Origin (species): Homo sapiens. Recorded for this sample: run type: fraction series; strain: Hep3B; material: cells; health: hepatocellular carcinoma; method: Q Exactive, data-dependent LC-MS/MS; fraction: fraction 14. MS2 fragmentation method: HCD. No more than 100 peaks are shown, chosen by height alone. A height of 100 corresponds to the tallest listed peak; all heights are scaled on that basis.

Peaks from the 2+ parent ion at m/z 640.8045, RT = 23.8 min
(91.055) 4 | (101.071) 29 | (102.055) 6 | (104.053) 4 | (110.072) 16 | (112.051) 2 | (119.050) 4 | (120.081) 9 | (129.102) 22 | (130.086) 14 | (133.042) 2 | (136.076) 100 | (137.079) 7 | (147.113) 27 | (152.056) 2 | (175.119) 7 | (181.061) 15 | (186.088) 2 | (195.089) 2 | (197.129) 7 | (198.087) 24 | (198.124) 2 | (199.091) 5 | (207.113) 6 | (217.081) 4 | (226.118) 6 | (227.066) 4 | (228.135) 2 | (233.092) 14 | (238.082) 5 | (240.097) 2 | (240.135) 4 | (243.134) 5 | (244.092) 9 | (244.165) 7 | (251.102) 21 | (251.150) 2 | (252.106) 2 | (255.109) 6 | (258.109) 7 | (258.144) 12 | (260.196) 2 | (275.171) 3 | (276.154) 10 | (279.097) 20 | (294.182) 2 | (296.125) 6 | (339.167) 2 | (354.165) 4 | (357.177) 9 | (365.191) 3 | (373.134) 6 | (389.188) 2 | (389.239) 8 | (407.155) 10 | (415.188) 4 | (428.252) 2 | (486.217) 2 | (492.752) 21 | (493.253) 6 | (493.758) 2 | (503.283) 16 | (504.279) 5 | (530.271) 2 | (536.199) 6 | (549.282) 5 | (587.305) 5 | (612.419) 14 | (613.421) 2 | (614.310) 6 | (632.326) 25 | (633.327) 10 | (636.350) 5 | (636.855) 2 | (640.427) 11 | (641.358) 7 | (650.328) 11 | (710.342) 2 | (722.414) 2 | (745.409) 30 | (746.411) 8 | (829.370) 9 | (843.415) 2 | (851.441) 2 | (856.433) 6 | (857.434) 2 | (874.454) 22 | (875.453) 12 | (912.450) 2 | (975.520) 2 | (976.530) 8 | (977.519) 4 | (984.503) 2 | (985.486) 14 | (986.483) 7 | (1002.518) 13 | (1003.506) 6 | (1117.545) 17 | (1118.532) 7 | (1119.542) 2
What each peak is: 147.113 y1 +K, 276.154 y2 +E, 389.239 y3 +L, 503.283 y4 +N, 632.326 y5 +E, 745.409 y6 +I, 874.454 y7 +E, 1002.518 y8 +Q, 1117.545 y9 +D, 279.097 b2 +YD, 407.155 b3 +Q, 536.199 b4 +E, 129.102 y1-H2O, 130.086 y1-NH3, 258.144 y2-H2O, 614.310 y5-H2O, 856.433 y7-H2O, 984.503 y8-H2O, 985.486 y8-NH3, 492.752 y8-H2O++, 251.102 a2, 228.135 NL internal, 240.097 QE-H2O internal, 243.134 EI internal, 244.092 DQ internal, 258.109 QE internal, 339.167 IEN-H2O internal, 357.177 IEN internal, 373.134 DQE internal, 486.217 DQEI internal, 101.071 imm. Q, 102.055 imm. E, 136.076 imm. Y, 137.079 imm. Y iso1, 252.106 a2 iso1, 493.253 y8-H2O++ iso1, 493.758 y8-H2O++ iso2, 633.327 y5 iso1, 746.411 y6 iso1, 857.434 y7-H2O iso1, 875.453 y7 iso1, 986.483 y8-NH3 iso1
Leading candidate: YDQEIENLEK
How sure: very high, 99%
Elemental formula: C55H85N13O22 | Theoretical neutral mass: 1279.5932 Da | Mass error: +1.0 ppm | Bonds covered: 9 of 9 | Source protein: STE20-like serine/threonine-protein kinase (SLK, Q9H2G2) | Taxon: Homo sapiens | Residues the ladder does not order: none